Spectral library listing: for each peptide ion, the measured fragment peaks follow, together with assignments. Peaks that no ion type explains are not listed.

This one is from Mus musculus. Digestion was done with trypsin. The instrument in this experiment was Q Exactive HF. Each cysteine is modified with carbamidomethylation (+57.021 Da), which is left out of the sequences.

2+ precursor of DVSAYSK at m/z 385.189
129.102 8 y1-H2O
130.086 3 y1-NH3
131.082 4 internal SA-CO
136.076 15 immonium Y
147.113 7 y1
159.076 3 internal SA
187.108 100 a2
215.103 9 b2
216.134 5 y2-H2O
234.145 24 y2
251.103 3 internal YS
322.140 5 internal SAY
397.208 12 y3
409.170 3 internal SAYS
468.245 5 y4
537.267 3 y5-H2O
555.277 42 y5
Estimated probability: 0.99

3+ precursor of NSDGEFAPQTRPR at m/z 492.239
102.055 12 immonium E
120.081 13 immonium F
174.087 25 a2
175.119 9 y1
202.082 14 b2
203.066 9 internal SD
377.719 36 y6++
413.238 15 y7++
486.773 70 y8++
551.294 9 y9++
579.805 100 y10++
637.319 72 y11++
Estimated probability: 0.99

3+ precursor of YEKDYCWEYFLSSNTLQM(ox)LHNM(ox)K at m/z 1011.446
120.081 61 immonium F
129.102 93 y1-H2O
136.076 100 immonium Y
159.091 14 immonium W
265.118 38 a2
293.112 31 b2
408.189 34 y3
439.126 11 internal DYC
476.160 14 internal CWE
536.236 30 b4
545.249 37 y4
658.332 18 y5
674.822 14 y11++
699.296 13 b5
718.332 10 y12++
718.838 11 y12++ 13C
741.367 11 y6-CH4SO
805.365 17 y6
859.326 12 b6
869.424 12 y7-CH4SO
914.077 12 y21+++
933.421 12 y7
982.513 12 y8-CH4SO
1045.401 18 b7
1046.515 12 y8
1174.448 34 b8
1337.503 33 b9
1371.668 16 y12-CH4SO
1435.657 14 y12
1484.579 12 b10
Estimated probability: 0.99

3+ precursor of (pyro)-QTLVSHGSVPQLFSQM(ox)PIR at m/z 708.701
120.081 59 immonium F
175.119 24 y1
198.123 18 internal PQ-CO
226.118 74 internal PQ
385.254 15 y3
532.290 16 y4
631.314 13 b6-H2O
660.350 18 y5
683.383 25 y6-CH4SO
747.378 47 y6
793.382 26 b8
830.447 70 y7-CH4SO
874.442 49 b9-H2O
892.451 100 b9
894.445 56 y7
1007.531 21 y8
1117.563 48 b11
1230.654 17 b12
Estimated probability: 0.99